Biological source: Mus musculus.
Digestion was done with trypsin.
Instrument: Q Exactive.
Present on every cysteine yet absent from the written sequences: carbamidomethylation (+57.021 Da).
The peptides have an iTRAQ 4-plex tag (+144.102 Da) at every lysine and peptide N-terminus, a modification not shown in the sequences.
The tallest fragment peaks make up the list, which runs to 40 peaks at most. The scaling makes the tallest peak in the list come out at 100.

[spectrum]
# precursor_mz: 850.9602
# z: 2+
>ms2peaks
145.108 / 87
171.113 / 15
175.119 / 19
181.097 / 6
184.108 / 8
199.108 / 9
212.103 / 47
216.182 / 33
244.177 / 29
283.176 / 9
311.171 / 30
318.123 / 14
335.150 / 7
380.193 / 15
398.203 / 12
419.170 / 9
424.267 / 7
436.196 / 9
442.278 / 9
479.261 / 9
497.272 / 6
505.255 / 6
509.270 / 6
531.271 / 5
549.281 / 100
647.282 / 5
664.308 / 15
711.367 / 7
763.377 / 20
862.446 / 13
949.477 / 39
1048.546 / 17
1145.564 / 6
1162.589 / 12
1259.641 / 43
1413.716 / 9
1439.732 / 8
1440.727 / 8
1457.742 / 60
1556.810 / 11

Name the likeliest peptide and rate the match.
VPTPNVSVVDLTCR
Est. probability: 0.99

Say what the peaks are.
549.281: y4; 145.108: cleaved tag; 1457.742: y13; 212.103: int. PN; 1259.641: y11; 949.477: y8; 216.182: a1; 311.171: int. PNV; 244.177: b1; 763.377: y6; 175.119: y1; 1048.546: y9; 171.113: int. PT-28; 664.308: y5; 318.123: y2-17; 862.446: y7; 398.203: int. PNVS; 1162.589: y10; 199.108: int. PT; 419.170: y3-17; 436.196: y3; 442.278: b3; 1440.727: y13-17; 1439.732: y13-18; 184.108: int. PN-28; 424.267: b3-18; 335.150: y2; 181.097: int. PT-18; 509.270: int. PTPNV; 497.272: int. PNVSV; 1145.564: y10-17; 647.282: y5-17; 531.271: y4-18